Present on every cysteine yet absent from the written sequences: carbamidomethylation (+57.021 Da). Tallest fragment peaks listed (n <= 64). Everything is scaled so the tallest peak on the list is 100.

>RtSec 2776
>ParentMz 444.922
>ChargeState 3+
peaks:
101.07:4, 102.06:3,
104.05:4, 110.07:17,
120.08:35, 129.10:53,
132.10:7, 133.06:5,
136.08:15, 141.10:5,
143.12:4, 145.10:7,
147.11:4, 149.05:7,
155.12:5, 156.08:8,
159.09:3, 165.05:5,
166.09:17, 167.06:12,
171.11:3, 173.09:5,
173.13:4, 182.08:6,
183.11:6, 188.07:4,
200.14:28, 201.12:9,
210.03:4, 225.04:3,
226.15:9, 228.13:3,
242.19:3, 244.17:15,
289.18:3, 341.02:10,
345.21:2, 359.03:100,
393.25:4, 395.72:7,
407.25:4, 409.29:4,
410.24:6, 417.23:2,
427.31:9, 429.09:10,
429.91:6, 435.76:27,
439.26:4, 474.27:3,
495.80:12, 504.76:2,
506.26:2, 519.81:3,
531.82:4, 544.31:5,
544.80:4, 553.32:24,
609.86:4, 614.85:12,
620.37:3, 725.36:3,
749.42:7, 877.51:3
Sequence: NIDLKEKFTPK
Certainty: 99%
Molecular formula: C61H101N15O18
Monoisotopic mass: 1331.7449 Da
Intensity explained: 36%
Bond coverage: 9 of 10
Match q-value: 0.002
Protein: Gamma-interferon-inducible protein 16 (IFI16, Q16666)
Peptide ends: one end was not made by the enzyme
Fragment annotation:
147.11: y1
244.17: y2
345.21: y3
620.37: y5
749.42: y6
439.26: y7^2
495.80: y8^2
553.32: y9^2
609.86: y10^2
228.13: b2
129.10: y1-H2O
226.15: y2-H2O
474.27: y4-H2O
544.31: y9-H2O^2
544.80: y9-NH3^2
200.14: a2
506.26: int EKFT
102.06: imm(E)
120.08: imm(F)

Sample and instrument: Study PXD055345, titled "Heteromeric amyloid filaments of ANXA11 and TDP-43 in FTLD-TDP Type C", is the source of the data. The material is from Homo sapiens. Conditions of this sample: material: prefrontal cortex, sarkosyl-insoluble filament extract; clinical group: FTLD-TDP type C; extract: sarkosyl-insoluble, chymotrypsin digest; fraction: 4. The proteins had been digested by chymotrypsin. Spectra were recorded on Q Exactive Plus using HCD fragmentation.